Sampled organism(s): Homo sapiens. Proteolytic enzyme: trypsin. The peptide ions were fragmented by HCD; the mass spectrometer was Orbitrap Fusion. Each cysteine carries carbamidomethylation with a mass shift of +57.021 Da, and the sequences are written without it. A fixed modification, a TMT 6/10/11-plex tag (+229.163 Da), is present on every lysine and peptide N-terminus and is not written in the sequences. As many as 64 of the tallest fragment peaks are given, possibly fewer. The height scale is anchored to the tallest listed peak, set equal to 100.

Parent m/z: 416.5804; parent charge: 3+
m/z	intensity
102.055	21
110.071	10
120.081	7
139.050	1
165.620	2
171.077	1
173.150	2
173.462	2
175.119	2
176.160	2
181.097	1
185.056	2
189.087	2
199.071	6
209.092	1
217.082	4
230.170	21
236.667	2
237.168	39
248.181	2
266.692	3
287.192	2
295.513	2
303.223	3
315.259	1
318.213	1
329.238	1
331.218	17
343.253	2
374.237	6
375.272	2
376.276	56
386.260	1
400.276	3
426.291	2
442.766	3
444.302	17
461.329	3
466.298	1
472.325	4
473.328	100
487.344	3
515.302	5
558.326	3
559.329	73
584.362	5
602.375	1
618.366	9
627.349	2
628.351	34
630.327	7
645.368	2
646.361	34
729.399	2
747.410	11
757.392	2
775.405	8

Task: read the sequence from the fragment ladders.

For precursor m/z 416.5804 and charge 3+: neutral mass 1246.719 Da.

Beginning at water plus a proton (19.018), read the y ions from the C-terminus:
y1 376.276: +357.258 = K(+229.16)
y2 473.328: +97.052 = P
y3 602.375: +129.047 = E
Taking the last y ion from MH+ leaves 645.35 = a stretch that the mass alone does not identify

From a start of one proton (1.007), the b ions read from the N-terminal end:
b1 331.218: +330.211 = T with the terminal +229.16
b2 444.302: +113.084 = L/I
b3 559.329: +115.027 = D
b4 646.361: +87.032 = S
b5 775.405: +129.044 = E
From the final b ion to the whole peptide (MH+ minus water): 454.31 = perhaps K(+229.16) + P (order unknown)

Calculated mass 1246.717 Da; matched peptide TLDSEPK. These steps cannot tell L from I.

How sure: almost certain
Fragment assignments: 473.328 -> y2, 559.329 -> b3, 376.276 -> y1, 237.168 -> y2++, 628.351 -> b4-H2O, 646.361 -> b4, 102.055 -> E immonium, 230.170 -> cleaved tag, 444.302 -> b2, 331.218 -> b1, 747.410 -> a5, 618.366 -> a4, 775.405 -> b5, 199.071 -> int(SE-H2O), 584.362 -> y3-H2O, 217.082 -> int(SE), 303.223 -> a1, 426.291 -> b2-H2O, 757.392 -> b5-H2O, 189.087 -> int(SE-CO), 602.375 -> y3